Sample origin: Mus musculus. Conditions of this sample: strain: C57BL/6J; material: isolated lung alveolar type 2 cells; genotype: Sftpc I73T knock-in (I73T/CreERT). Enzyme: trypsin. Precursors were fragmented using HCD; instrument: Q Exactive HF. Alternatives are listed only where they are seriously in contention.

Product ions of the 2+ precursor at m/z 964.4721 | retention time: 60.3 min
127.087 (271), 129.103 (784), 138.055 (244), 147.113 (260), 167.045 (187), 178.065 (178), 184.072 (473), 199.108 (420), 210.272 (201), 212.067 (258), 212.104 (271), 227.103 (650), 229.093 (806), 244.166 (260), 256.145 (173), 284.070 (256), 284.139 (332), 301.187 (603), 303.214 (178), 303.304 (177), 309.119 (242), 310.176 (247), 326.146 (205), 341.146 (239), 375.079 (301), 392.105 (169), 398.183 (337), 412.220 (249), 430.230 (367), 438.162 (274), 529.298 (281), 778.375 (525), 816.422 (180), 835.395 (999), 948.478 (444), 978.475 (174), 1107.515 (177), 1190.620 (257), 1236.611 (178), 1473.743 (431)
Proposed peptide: NNPEPWNKLGPNEQYK
Match probability: 99%
PTMs: none
Theoretical neutral mass: 1926.9224 Da
Backbone bonds with an ion: 9 of 15
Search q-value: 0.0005
Protein's organism: Mus musculus
Measured neutral mass: 1926.930 Da
Peak labels:
127.087 271 ?
129.103 784 y1-H2O
138.055 244 ?
147.113 260 y1
167.045 187 ?
178.065 178 ?
184.072 473 ?
199.108 420 ?
210.272 201 ?
212.067 258 b2-NH3
212.104 271 ?
227.103 650 ?
229.093 806 b2
244.166 260 ?
256.145 173 ?
284.070 256 ?
284.139 332 ?
301.187 603 ?
303.214 178 ?
303.304 177 ?
309.119 242 b3-NH3
310.176 247 y2
326.146 205 b3
341.146 239 internal NPE
375.079 301 ?
392.105 169 ?
398.183 337 internal PWN
412.220 249 ?
430.230 367 ?
438.162 274 b4-NH3
529.298 281 ?
778.375 525 y6
816.422 180 ?
835.395 999 y7
948.478 444 y8
978.475 174 ?
1107.515 177 ?
1190.620 257 y10
1236.611 178 ?
1473.743 431 y12